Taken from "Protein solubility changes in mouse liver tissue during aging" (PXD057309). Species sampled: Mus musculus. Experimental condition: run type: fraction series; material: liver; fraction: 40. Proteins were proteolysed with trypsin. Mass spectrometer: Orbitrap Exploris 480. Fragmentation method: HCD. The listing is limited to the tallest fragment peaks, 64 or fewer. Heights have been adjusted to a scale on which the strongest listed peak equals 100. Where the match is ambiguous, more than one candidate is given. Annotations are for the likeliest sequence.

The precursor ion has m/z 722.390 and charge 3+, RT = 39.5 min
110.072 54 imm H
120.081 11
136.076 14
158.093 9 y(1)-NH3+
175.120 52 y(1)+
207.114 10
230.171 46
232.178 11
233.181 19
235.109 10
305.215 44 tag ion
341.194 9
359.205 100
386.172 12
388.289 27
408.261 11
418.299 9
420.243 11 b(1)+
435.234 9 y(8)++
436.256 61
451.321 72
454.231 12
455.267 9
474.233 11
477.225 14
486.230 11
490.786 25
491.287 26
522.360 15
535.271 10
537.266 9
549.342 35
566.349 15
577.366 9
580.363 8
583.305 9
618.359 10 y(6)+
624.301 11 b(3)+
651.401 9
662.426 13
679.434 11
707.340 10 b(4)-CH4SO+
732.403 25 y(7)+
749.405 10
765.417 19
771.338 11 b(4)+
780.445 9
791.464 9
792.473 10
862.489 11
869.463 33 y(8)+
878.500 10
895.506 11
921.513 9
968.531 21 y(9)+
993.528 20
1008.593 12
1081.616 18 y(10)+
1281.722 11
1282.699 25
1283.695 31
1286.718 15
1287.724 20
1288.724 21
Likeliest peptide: [TMTpro]-DM[Oxidation]GM[Oxidation]VTILVHNTASALR
Confidence in the match: secure, 99%
Alternative assignments: none
Elemental formula: C85[13C]7H158N24[15N]2O29S2 | Monoisotopic mass: 2164.1305 Da | Intensity explained: 26% | Bond coverage: 9 of 16 | Source protein: Bifunctional epoxide hydrolase 2 (Ephx2, P34914) | Position in protein: 195-211 | Taxon: Mus musculus | Measured neutral mass: 2164.148 Da | Order not shown by the fragments: M2-G3, V5-I7, T12-L16